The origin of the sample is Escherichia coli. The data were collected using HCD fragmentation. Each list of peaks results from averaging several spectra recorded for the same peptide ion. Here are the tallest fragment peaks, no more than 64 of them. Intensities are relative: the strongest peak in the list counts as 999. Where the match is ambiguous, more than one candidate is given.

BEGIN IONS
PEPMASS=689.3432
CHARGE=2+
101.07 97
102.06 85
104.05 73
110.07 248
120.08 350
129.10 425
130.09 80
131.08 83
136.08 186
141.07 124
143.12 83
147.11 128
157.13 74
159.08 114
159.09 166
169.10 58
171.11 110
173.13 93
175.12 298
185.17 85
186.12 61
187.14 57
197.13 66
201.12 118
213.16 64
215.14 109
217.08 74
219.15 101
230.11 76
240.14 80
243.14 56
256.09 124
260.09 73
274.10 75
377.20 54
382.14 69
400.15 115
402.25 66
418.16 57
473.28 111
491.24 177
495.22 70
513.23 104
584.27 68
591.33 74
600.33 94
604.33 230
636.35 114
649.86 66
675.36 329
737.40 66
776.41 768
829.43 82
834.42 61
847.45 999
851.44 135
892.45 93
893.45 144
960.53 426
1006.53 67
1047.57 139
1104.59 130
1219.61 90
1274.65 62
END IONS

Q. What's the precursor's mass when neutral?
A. The expression (m/z − 1.00728) × 2 evaluates to 1376.672 Da.

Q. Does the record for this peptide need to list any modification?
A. No reportable modification.

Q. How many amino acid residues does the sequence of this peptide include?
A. 14 residues in total.

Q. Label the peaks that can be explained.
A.
  175.12 y_1
  377.20 y_3
  491.24 y_4
  604.33 y_5
  675.36 y_6
  776.41 y_7
  847.45 y_8
  960.53 y_9
  1047.57 y_10
  1104.59 y_11
  1219.61 y_12
  159.08 b_2
  274.10 b_3
  418.16 b_5
  829.43 y_8-H2O
  141.07 b_2-H2O
  256.09 b_3-H2O
  400.15 b_5-H2O
  513.23 b_6-H2O
  584.27 b_7-H2O
  131.08 a_2
  173.13 SL-CO internal
  201.12 SL internal
  217.08 TD internal
  260.09 DGS internal
  104.05 immonium M

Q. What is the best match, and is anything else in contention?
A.
#1 GTDGSLATAINAMR (0.99)

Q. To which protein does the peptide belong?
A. Phospho-2-dehydro-3-deoxyheptonate aldolase, Tyr-sensitive (aroF, P00888), residues 189 to 202.

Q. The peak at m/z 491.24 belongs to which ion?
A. The identity of the m/z 491.24 peak is y_4: the last 4 residues (NAMR), charge 1+.